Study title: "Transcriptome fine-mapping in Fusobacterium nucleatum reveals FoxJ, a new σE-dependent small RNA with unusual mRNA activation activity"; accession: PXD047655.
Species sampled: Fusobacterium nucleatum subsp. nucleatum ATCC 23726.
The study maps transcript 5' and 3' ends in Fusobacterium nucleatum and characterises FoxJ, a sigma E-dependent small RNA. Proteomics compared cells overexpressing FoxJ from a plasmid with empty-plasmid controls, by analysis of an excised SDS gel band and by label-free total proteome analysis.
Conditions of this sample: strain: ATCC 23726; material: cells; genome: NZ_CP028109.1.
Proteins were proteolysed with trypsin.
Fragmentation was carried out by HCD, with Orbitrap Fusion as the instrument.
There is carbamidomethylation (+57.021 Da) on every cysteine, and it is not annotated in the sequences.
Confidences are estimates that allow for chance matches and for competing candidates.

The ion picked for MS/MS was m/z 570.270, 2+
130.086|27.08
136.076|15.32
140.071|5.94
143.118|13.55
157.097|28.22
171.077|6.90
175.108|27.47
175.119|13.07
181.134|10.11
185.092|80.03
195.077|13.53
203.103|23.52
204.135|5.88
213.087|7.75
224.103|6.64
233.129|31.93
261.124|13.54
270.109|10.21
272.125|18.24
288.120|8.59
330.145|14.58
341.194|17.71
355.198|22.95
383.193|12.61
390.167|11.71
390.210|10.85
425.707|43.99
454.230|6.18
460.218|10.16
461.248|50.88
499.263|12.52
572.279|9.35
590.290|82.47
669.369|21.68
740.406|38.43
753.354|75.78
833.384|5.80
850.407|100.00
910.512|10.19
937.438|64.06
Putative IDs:
* TTSPYEATNR | 99%
Mods: none; Monoisotopic mass: 1138.5255 Da; Protein match: RNA polymerase sigma factor SigA (rpoD, D5RBS4); Protein's organism: Fusobacterium nucleatum; Measured neutral mass: 1138.525 Da; Order not fixed by the main ion series: T8-N9
Fragment matches: Imm-Y = 136.076, a2 = 175.108, y1 = 175.119, b2-H2O = 185.092, b2 = 203.103, int. PY-CO = 233.129, int. PY = 261.124, b3-H2O = 272.125, int. PYE = 390.167, y3 = 390.210, y7^2 = 425.707, y8-H2O^2 = 460.218, y4 = 461.248, y5-H2O = 572.279, y5 = 590.290, y6 = 753.354, y7 = 850.407, y8 = 937.438
Probably mixed in: ETGIAVAGTHGK (2+), giving y2 = 204.135, b3 = 288.120, y3 = 341.194, y5 = 499.263, y7 = 669.369, y8 = 740.406, y10 = 910.512